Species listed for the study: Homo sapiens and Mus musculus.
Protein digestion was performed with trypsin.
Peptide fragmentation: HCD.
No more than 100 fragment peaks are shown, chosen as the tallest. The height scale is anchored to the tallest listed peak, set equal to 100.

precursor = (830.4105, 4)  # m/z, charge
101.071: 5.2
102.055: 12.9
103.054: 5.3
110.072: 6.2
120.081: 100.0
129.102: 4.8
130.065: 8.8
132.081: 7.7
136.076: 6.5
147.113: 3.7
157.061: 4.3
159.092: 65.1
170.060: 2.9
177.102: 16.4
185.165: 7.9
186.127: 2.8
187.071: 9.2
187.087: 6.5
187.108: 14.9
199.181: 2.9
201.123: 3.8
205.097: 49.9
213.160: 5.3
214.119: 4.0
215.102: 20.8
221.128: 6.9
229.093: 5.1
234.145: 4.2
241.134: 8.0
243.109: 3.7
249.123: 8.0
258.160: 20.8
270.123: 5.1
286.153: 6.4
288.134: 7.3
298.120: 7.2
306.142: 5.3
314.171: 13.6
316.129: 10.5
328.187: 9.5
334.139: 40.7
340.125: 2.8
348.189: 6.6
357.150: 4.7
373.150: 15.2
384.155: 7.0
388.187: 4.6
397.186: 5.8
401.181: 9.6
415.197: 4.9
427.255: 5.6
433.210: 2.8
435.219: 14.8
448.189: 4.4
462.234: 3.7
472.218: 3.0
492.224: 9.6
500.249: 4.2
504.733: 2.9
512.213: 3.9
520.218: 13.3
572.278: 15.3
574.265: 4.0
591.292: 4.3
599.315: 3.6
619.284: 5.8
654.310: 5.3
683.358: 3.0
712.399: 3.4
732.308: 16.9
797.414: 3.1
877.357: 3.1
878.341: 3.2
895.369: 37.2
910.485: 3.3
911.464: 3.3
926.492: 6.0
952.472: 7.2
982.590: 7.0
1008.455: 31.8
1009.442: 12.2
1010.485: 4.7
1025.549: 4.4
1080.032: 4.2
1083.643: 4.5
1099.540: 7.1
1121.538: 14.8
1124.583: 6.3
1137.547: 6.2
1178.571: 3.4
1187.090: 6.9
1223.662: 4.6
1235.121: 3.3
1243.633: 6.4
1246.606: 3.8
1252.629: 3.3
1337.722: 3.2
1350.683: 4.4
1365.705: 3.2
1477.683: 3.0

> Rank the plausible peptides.
#1 FGEWVDVIVDDRLPTVNNQLIYC[Carbamidomethyl]HSNSK 0.99

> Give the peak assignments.
| m/z | ion |
|---|---|
| 101.071 | imm Q |
| 102.055 | imm E |
| 110.072 | imm H |
| 120.081 | imm F |
| 129.102 | y1-H2O |
| 136.076 | imm Y |
| 147.113 | y1 |
| 159.092 | imm W |
| 177.102 | a2 |
| 185.165 | int VI-CO |
| 187.071 | int GE |
| 187.087 | b2-H2O |
| 187.108 | int VD-CO |
| 201.123 | int TV |
| 205.097 | b2 |
| 213.160 | int VI |
| 214.119 | int VN |
| 215.102 | int VD |
| 229.093 | int NN |
| 234.145 | y2 |
| 243.109 | int NQ |
| 258.160 | int WV-CO |
| 286.153 | int WV |
| 306.142 | a3 |
| 314.171 | int VDV |
| 316.129 | b3-H2O |
| 328.187 | int DVI |
| 334.139 | b3 |
| 348.189 | y3 |
| 357.150 | int NNQ |
| 373.150 | int GEW |
| 397.186 | int EWV-H2O |
| 401.181 | int WVD |
| 415.197 | int EWV |
| 427.255 | int VDVI |
| 435.219 | y4 |
| 448.189 | y7^2+ |
| 472.218 | int GEWV |
| 492.224 | a4 |
| 500.249 | int WVDV |
| 504.733 | y8^2+ |
| 520.218 | b4 |
| 572.278 | y5 |
| 591.292 | a5 |
| 619.284 | b5 |
| 732.308 | y6 |
| 877.357 | y7-H2O |
| 878.341 | y7-NH3 |
| 895.369 | y7 |
| 1008.455 | y8 |
| 1080.032 | y18^2+ |
| 1099.540 | b19^2+ |
| 1121.538 | y9 |
| 1137.547 | y19^2+ |
| 1178.571 | y20-NH3^2+ |
| 1187.090 | y20^2+ |
| 1235.121 | y21-NH3^2+ |
| 1243.633 | y21^2+ |
| 1350.683 | y23^2+ |
| 1477.683 | y12 |